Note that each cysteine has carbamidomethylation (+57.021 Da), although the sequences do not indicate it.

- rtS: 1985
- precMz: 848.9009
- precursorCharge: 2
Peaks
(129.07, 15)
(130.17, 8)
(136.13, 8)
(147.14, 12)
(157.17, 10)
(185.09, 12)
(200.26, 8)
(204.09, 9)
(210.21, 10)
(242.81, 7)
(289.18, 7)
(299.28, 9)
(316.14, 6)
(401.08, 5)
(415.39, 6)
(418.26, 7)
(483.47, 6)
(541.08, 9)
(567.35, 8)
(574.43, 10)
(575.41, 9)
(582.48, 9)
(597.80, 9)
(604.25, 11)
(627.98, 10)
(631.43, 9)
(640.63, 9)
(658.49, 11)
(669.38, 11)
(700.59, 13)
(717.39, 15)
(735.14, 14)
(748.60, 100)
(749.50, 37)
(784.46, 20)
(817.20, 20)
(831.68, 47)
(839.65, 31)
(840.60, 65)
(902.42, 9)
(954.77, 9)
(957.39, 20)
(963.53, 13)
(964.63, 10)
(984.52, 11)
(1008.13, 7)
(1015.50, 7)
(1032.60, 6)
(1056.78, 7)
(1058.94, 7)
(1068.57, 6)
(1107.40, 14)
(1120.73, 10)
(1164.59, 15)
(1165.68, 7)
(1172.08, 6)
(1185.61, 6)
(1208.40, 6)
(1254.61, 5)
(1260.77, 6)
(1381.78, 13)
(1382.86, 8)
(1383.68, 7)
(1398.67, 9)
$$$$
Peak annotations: 129.07 is y1-H2O, 147.14 is y1, 185.09 is b2-NH3, 200.26 is y2-H2O, 289.18 is y3, 299.28 is b3, 418.26 is y4, 604.25 is y6, 717.39 is y7, 748.60 is y14++, 839.65 is parent-H2O++, 1107.40 is y10, 1164.59 is y11 or b11, 1398.67 is y13
Candidate sequences:
* NSPPHGFNELADEAAK, probability 99%
Formula: C73H109N21O26; Backbone bonds with an ion: 8 of 15; Observed mass: 1695.787 Da; Order not shown by the fragments: N1-S2, P4-G6, F7-E9, A11-D12

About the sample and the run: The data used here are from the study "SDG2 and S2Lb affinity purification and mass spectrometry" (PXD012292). The sample is from Arabidopsis thaliana. Sample conditions: material: seedlings; time: 10 days old. For digestion, trypsin was used. Mass spectrometer: Orbitrap Fusion. Expect fragment mass errors of up to 0.5 m/z.